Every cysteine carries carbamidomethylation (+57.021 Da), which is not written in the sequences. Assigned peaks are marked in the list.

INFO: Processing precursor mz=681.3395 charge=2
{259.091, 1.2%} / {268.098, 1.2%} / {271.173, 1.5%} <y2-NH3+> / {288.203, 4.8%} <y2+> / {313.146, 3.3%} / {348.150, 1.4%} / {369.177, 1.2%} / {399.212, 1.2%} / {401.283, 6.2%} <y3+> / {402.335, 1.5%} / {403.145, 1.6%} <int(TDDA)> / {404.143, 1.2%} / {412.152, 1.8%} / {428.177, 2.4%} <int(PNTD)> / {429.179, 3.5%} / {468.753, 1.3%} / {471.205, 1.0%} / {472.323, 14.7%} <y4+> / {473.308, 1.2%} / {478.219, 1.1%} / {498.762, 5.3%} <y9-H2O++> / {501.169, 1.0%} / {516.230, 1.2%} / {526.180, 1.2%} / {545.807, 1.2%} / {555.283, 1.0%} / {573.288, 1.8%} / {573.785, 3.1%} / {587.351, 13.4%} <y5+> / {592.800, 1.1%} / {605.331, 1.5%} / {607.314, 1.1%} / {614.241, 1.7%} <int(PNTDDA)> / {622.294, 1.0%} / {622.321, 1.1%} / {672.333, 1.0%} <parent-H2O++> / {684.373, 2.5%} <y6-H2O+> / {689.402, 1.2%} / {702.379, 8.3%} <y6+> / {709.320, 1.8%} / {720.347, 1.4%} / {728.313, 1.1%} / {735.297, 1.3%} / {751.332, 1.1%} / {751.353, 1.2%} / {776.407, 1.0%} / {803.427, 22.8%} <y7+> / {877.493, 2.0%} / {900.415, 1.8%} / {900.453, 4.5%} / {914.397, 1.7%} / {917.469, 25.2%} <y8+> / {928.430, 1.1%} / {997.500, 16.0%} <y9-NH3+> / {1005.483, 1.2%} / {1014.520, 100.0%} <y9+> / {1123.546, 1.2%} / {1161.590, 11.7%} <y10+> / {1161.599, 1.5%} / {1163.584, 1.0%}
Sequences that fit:
  EAFPNTDDAIIR (confidence 99%)
Molecular formula: C59H92N16O21
Calculated mass: 1360.6623 Da
Precursor mass error: +1.6 ppm
Explained intensity: 79%
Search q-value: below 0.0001
From protein: CUE domain-containing protein 5 (SPBC16E9.02c, O14319)
Observed mass: 1360.664 Da
Stretches of unproven order: E1-A2, I11-R12

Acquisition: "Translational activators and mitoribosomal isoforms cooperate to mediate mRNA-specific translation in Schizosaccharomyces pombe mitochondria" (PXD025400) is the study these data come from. Sample species: Schizosaccharomyces pombe 927. Sample conditions: material: mitochondria; extract: anti-cMyc immunoprecipitate. The proteins underwent trypsin digestion. Source instrument: timsTOF Pro.